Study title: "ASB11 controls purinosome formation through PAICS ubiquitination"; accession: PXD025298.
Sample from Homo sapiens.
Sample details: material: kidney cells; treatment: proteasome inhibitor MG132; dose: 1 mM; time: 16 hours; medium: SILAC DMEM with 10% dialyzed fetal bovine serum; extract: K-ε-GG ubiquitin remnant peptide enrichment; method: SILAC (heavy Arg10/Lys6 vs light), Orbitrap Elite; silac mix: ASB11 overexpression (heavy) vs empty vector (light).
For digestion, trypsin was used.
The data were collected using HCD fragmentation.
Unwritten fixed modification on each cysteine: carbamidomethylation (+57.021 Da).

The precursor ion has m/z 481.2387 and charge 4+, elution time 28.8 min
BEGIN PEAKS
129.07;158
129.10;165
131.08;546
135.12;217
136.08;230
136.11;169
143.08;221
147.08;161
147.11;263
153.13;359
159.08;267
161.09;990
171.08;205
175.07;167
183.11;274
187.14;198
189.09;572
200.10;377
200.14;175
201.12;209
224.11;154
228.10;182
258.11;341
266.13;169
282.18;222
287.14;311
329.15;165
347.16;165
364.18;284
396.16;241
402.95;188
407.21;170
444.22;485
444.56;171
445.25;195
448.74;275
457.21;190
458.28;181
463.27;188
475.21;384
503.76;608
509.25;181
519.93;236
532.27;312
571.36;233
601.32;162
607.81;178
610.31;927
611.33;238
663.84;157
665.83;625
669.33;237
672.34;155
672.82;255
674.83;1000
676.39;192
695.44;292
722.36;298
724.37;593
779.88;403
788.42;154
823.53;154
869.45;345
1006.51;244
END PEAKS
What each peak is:
153.13: y1 +K(+6)
282.18: y2 +E
445.25: y3 +Y
532.27: y4 +S
669.33: y5 +H
869.45: y7 +SL
1006.51: y8 +H
503.76: y8++
610.31: y11++ +GGV
407.21: y11+++
674.83: y12++ +E
724.37: y13++ +V
189.09: b2 +TS
347.16: b4 +SA
475.21: b5 +Q
135.12: y1-H2O
136.11: y1-NH3
665.83: y12-H2O++
779.88: y14-NH3++
171.08: b2-H2O
258.11: b3-H2O
329.15: b4-H2O
457.21: b5-H2O
161.09: a2
131.08: internal-SA-CO
147.08: internal-SS-CO
159.08: internal-SA
175.07: internal-SS
183.11: internal-SL-H2O
200.10: internal-AQ
201.12: internal-SL
287.14: internal-SAQ
136.08: imm. Y
Likeliest peptide: TSSAQVEGGVHSLHSYEK(+6), probability 99%
Mods: a heavy SILAC label on K18; Chemical formula: C75[13C]6H126N24O30; Precursor error: -0.8 ppm; Share of listed intensity explained: 65%; Backbone bonds with an ion: 12 of 17; Source protein: Inosine-5'-monophosphate dehydrogenase 2 (IMPDH2, P12268); Species: Homo sapiens; Precursor neutral mass: 1920.926 Da; Residues the ladder does not order: T1-S2, S3-A4, G8-V10, S12-L13